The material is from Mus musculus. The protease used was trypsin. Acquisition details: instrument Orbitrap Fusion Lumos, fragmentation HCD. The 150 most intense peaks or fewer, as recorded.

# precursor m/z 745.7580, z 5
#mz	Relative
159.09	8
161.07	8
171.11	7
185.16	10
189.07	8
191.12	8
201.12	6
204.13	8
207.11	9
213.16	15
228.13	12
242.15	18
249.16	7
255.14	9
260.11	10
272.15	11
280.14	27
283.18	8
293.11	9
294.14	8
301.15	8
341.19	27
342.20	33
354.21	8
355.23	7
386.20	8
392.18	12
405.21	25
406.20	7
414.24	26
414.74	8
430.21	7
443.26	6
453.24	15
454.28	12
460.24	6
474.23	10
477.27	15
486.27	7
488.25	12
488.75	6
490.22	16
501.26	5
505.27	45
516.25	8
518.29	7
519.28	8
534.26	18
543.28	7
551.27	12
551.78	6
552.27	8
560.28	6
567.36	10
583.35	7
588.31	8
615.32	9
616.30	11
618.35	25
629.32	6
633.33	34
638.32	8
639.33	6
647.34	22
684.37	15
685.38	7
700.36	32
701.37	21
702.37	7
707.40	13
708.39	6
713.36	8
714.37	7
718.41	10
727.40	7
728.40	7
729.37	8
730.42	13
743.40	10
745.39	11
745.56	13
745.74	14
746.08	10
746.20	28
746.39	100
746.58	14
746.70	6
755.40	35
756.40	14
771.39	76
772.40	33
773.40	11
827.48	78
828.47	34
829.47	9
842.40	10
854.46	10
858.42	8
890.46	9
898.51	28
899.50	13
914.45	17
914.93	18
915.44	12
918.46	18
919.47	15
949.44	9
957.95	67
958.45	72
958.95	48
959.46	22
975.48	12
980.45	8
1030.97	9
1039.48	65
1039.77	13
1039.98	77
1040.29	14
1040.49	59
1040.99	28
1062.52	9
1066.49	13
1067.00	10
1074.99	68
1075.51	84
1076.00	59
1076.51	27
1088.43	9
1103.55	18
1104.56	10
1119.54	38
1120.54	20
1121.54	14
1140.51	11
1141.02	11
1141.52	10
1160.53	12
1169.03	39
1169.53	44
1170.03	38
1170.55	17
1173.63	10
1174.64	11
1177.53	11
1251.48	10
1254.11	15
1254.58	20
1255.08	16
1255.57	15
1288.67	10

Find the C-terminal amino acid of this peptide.
Lysine [K].

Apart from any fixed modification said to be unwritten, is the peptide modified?
The answer is yes: oxidation on M2 and carbamidomethylation on C20.

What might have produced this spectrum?
RM(ox)WPLAFGSGVGLGMAYSNC(cam)QHDFQAPYLLHGK - 0.99

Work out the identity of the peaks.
{"827.48": "y7", "1039.98": "y17(2+) M+1", "771.39": "b6", "1074.99": "y18(2+)", "957.95": "y16(2+)", "1039.48": "y17(2+)", "1040.49": "y17(2+) M+2", "1169.53": "y20(2+) M+1", "1169.03": "y20(2+)", "1119.54": "b10", "1170.03": "y20(2+) M+2", "772.40": "b6 M+1", "700.36": "b5", "898.51": "y8", "1040.99": "y17(2+) M+3", "341.19": "y3", "414.24": "y7(2+)", "701.37": "b5 M+1", "1120.54": "b10 M+1", "918.46": "b7", "914.45": "y15(2+)", "490.22": "b3", "1254.11": "y22(2+)", "919.47": "b7 M+1", "1121.54": "b10 M+2", "1066.49": "y18-NH3(2+)", "730.42": "y6", "707.40": "b6-CH4SO", "899.50": "y8 M+1", "228.13": "internal GLG", "488.25": "b8(2+)", "454.28": "y4", "975.48": "b8", "551.27": "b10-H2O(2+)", "1160.53": "y20-NH3(2+)", "1174.64": "y10 M+1", "1140.51": "y19(2+)", "773.40": "b6 M+2", "1288.67": "y11", "1173.63": "y10", "260.11": "internal GMA", "743.40": "a6", "1067.00": "y18-NH3(2+) M+1", "854.46": "b7-CH4SO", "567.36": "y5", "949.44": "b18(2+)", "1062.52": "b9", "1030.97": "y17-NH3(2+)", "301.15": "internal GSGV", "638.32": "b12(2+)", "386.20": "b6(2+)", "552.27": "b10-H2O(2+) M+2", "159.09": "Imm-W", "294.14": "b4(2+)", "414.74": "y7(2+) M+1", "189.07": "internal GM", "204.13": "y2", "713.36": "y12(2+)", "161.07": "internal GM-CO", "486.27": "internal PLAFG", "171.11": "internal GL", "551.78": "b10-H2O(2+) M+1", "560.28": "b10(2+)", "488.75": "b8(2+) M+1", "629.32": "b12-H2O(2+)"}

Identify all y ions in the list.
y2, y3, y4, y5, y6, y7, y8, y10, y11, y12, y15, y16, y17, y18, y19, y20 and y22.